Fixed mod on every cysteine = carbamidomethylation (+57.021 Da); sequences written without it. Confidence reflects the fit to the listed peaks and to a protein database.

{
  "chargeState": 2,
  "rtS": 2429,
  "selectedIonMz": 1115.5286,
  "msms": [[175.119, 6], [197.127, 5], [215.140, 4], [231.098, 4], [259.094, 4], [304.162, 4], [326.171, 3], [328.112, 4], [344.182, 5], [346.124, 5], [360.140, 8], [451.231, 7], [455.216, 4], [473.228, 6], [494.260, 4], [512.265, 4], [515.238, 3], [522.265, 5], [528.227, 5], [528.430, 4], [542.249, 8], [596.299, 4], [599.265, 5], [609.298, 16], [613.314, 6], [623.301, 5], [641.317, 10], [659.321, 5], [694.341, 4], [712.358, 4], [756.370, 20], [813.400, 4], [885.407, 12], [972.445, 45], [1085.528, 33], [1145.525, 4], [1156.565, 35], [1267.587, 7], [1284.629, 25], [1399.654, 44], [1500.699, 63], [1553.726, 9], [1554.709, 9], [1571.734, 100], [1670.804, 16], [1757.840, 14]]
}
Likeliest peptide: LTEESVATDQALSEFSAFER
P(correct): 99%
Mods: none; Chemical formula: C96H148N24O37; Mass error: -0.5 ppm; Explained intensity: 93%; Organism: Ferrimicrobium acidiphilum; Measured neutral mass: 2229.043 Da; Order taken from the database: L1-T2
Matched peaks:
- y14, 1571.73
- y13, 1500.70
- y8, 972.45
- y12, 1399.65
- y10, 1156.57
- y9, 1085.53
- y11, 1284.63
- y6, 756.37
- y5, 609.30
- y15, 1670.80
- y16, 1757.84
- y7, 885.41
- b6-H2O, 641.32
- y14-H2O, 1553.73
- y14-NH3, 1554.71
- internal TEE, 360.14
- b5-H2O, 542.25
- y3, 451.23
- y11-NH3, 1267.59
- b4, 473.23
- y1, 175.12
- b3, 344.18
- y4, 522.27
- b2-H2O, 197.13
- b6, 659.32
- internal EES, 346.12
- b2, 215.14
- internal EE, 259.09
- internal EES-H2O, 328.11
- b7-H2O, 712.36
- y2, 304.16
- b4-H2O, 455.22
- b11, 1145.53
- b8-H2O, 813.40
- internal TE, 231.10
- b3-H2O, 326.17

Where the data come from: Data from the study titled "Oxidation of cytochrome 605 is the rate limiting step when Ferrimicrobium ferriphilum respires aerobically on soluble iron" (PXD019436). The sample is from Ferrimicrobium acidiphilum DSM 19497. Conditions of this sample: strain: DSM 19497; material: cells. The proteins had been digested by trypsin. MS2 spectra: HCD, acquired on Orbitrap Fusion.